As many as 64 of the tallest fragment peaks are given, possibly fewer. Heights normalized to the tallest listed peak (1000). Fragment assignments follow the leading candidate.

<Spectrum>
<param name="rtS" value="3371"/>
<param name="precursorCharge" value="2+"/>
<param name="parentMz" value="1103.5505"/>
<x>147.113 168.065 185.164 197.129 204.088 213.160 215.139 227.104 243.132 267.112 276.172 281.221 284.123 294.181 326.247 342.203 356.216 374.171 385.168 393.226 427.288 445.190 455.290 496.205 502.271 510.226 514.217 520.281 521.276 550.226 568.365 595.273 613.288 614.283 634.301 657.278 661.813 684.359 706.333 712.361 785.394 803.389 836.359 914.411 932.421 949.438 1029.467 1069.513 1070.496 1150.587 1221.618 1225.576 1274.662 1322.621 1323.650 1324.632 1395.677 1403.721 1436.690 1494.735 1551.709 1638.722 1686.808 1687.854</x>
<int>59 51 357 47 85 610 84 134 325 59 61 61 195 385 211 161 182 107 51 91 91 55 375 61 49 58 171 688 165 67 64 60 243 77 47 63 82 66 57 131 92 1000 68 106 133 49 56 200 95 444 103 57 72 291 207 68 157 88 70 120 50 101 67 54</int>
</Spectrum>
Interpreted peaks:
| m/z | ion |
|---|---|
| 147.113 | y1 |
| 294.181 | y2 |
| 520.281 | y4 |
| 706.333 | y6 |
| 803.389 | y7 |
| 932.421 | y8 |
| 1069.513 | y9 |
| 1225.576 | y11 |
| 613.288 | y11^2+ |
| 1322.621 | y12 |
| 661.813 | y12^2+ |
| 1436.690 | y13 |
| 1551.709 | y14 |
| 1638.722 | y15 |
| 213.160 | b2 |
| 326.247 | b3 |
| 455.290 | b4 |
| 568.365 | b5 |
| 1274.662 | b12 |
| 1403.721 | b13 |
| 1686.808 | b16 |
| 502.271 | y4-H2O |
| 785.394 | y7-H2O |
| 914.411 | y8-H2O |
| 185.164 | a2 |
| 427.288 | a4 |
| 215.139 | internal IE-CO |
| 243.132 | internal IE |
| 284.123 | internal EPG |
| 342.203 | internal VIE |
| 356.216 | internal IEL |
| 374.171 | internal PEF |
| 445.190 | internal ELSD |
Candidates:
1. LVIELSDNPGVHEPGEPEFK (almost certain, 99%)
Monoisotopic mass: 2205.0954 Da
Mass error: -4.0 ppm
Intensity explained: 69%
Protein match: Carboxypeptidase E (CPE, P16870)
Residues: 89-108
Organism: Homo sapiens
Specificity: one end was not made by the enzyme

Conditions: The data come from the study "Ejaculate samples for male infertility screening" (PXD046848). Sample from Homo sapiens. Experimental condition: material: seminal plasma; clinical group: healthy normozoospermic fertile. Proteins were cut into peptides with trypsin. MS instrument: Q Exactive HF.